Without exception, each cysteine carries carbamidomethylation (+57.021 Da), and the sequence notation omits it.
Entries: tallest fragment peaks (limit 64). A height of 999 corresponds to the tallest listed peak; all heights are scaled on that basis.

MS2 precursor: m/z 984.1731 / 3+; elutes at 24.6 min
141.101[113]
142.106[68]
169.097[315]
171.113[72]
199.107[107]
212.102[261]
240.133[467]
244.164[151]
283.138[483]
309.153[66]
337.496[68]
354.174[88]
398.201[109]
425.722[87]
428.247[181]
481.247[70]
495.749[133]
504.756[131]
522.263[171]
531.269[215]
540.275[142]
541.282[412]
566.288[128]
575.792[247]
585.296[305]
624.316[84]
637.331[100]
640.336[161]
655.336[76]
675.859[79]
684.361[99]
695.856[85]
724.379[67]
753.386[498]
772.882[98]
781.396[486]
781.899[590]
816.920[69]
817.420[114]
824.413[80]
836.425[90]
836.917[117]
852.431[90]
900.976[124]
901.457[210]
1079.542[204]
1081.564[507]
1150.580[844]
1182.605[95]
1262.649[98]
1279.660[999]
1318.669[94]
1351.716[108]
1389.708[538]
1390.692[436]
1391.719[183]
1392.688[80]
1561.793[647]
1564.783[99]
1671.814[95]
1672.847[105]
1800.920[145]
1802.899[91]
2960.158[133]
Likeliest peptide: KAQDAAPAPASAAPAAPNAPTPTAQQQPSPK
Estimated confidence: 99%
Mods: none | Theoretical neutral mass: 2949.4944 Da | Matched intensity: 81% | Bonds covered: 16 of 30 | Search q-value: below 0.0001 | Source protein: Ribosome-binding protein 1 (tcc-1, Q9GRZ9) | Residues: 73-103
Assignments: y2 244.16 | y4 428.25 | y6 684.36 | y10 1081.56 | y10(2+) 541.28 | y11 1182.61 | y12 1279.66 | y12(2+) 640.34 | y13(2+) 675.86 | y15 1561.79 | y15(2+) 781.40 | y16(2+) 816.92 | y17(2+) 852.43 | y18 1800.92 | b6 585.30 | b8 753.39 | b9(2+) 425.72 | b11(2+) 504.76 | b12 1079.54 | b12(2+) 540.28 | b13 1150.58 | b13(2+) 575.79 | b14(2+) 624.32 | b15 1318.67 | b16 1389.71 | b19 1671.81 | b19(2+) 836.43 | y7-NH3(2+) 398.20 | y12-NH3 1262.65 | y15-NH3(2+) 772.88 | b11-H2O(2+) 495.75 | b12-H2O(2+) 531.27 | int AP-CO 141.10 | int AP 169.10 | int PT-CO 171.11 | int PT 199.11 | int PN 212.10 | int AAP 240.13 | int APN 283.14 | int QQP 354.17 | int PAAPNA 522.26 | y15(2+) 13C 781.90 | y16(2+) 13C 817.42

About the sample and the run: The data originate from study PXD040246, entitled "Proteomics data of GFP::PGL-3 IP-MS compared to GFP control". The sample was sourced from Caenorhabditis elegans. The digest was prepared with trypsin. Fragmentation was carried out by HCD, with Orbitrap Exploris 480 as the instrument.